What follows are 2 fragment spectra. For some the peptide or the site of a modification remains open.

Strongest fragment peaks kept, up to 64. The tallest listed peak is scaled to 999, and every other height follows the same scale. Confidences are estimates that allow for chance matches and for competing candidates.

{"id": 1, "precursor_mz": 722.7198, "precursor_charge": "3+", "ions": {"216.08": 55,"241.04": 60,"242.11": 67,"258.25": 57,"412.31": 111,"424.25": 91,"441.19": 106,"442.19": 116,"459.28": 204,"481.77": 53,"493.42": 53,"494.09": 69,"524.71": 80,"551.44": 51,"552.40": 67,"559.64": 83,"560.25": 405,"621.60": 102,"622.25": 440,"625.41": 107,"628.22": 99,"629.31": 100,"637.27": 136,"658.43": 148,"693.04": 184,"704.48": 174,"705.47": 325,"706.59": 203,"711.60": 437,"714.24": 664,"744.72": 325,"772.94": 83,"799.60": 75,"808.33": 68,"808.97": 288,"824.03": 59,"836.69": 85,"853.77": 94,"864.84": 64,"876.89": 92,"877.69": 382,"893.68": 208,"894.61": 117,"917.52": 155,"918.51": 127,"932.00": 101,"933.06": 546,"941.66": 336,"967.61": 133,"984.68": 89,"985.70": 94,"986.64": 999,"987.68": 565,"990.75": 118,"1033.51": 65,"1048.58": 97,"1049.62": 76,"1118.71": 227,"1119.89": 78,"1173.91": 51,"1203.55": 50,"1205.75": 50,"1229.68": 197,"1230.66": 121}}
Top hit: not identified

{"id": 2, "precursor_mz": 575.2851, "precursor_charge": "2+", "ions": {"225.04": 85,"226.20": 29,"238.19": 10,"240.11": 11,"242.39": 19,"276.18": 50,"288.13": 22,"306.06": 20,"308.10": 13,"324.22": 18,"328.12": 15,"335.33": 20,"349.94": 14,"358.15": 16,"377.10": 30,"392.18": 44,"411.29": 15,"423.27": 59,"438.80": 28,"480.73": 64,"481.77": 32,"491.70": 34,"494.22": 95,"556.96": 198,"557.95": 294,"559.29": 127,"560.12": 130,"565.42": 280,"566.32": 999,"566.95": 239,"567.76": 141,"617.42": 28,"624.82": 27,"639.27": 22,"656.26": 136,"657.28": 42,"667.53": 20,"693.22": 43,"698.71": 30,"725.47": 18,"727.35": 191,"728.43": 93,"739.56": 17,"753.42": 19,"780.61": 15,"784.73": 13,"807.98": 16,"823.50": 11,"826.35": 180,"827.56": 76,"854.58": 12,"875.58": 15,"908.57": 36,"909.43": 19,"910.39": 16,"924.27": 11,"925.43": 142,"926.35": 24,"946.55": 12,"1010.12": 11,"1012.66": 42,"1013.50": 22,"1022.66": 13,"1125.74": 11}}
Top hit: HSVVAGGGGGEGR[Label:13C(6)15N(4)] 99%
Fragment annotation: 225.04 [b2], 276.18 [b6++], 306.06 [b3-H2O], 423.27 [b4], 494.22 [b5], 566.32 [p-H2O++], 639.27 [y8-NH3], 656.26 [y8], 657.28 [y8 isotope], 727.35 [y9], 728.43 [y9 isotope], 826.35 [y10], 925.43 [y11], 926.35 [y11 isotope]

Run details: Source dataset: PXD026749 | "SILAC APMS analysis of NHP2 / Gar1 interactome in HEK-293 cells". Origin (species): Homo sapiens. The sample was digested using trypsin. Acquisition instrument: LTQ Orbitrap Elite. Fragment tolerance: 0.5 m/z.